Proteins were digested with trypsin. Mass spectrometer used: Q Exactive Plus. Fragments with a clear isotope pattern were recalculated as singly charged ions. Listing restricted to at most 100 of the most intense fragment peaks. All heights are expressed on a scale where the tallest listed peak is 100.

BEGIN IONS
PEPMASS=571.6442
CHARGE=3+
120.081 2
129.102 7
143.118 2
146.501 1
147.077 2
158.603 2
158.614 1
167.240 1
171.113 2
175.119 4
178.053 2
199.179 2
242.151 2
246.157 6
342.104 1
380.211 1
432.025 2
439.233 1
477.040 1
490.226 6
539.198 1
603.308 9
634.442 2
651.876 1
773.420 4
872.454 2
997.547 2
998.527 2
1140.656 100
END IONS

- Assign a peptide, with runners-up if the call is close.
  LQIKVNDEGIIEDAR
Confidence: very strong
Close rivals: n/a

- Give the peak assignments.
  175.119 y1 | 242.151 b2 | 246.157 y2 | 490.226 y4 | 603.308 y5 | 773.420 y7 | 997.547 b9

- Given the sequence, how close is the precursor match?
  Expected m/z 571.6441; deviation +0.2 ppm.

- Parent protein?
  Iron-sulfur cluster assembly scaffold protein IscU (iscU, P0ACD6), residues 43 to 57.

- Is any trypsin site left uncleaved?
  No cut occurred after K4, so the count is 1.

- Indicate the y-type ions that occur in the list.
  y1, y2, y4, y5 and y7.